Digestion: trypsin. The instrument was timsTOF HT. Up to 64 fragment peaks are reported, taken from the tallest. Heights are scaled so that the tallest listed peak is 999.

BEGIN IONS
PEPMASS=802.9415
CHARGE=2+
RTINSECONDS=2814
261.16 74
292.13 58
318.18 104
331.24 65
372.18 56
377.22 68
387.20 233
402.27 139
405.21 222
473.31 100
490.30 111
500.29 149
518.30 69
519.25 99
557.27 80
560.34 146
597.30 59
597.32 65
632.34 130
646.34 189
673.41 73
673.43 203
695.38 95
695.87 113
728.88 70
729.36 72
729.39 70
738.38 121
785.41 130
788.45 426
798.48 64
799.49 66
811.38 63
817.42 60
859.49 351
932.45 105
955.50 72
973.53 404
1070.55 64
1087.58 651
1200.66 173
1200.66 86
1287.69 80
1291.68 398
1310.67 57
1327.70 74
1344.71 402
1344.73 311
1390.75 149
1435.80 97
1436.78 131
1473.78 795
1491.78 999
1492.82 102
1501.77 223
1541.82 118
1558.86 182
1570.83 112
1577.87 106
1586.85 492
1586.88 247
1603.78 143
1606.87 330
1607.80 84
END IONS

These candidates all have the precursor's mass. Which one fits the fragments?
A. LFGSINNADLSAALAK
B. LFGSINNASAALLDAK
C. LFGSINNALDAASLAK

LFGSINNADLSAALAK, labeled A. Series b and y, matched ions: 20 for A, 14 for B and 16 for C.

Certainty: firm
Assigned peaks: b2 261.16; int(FGS) 292.13; b3 318.18; y3 331.24; a4 377.22; b4-18 387.20; y4 402.27; b4 405.21; y5 473.31; b5-18 500.29; b5 518.30; y6 560.34; b6 632.34; y7 673.43; b7-17 729.36; y8 788.45; b8 817.42; y9 859.49; b9 932.45; y10-18 955.50; y10 973.53; y11-17 1070.55; y11 1087.58; y12 1200.66; y13 1287.69; y14-17 1327.70; y14 1344.71; y15-18 1473.78; y15 1491.78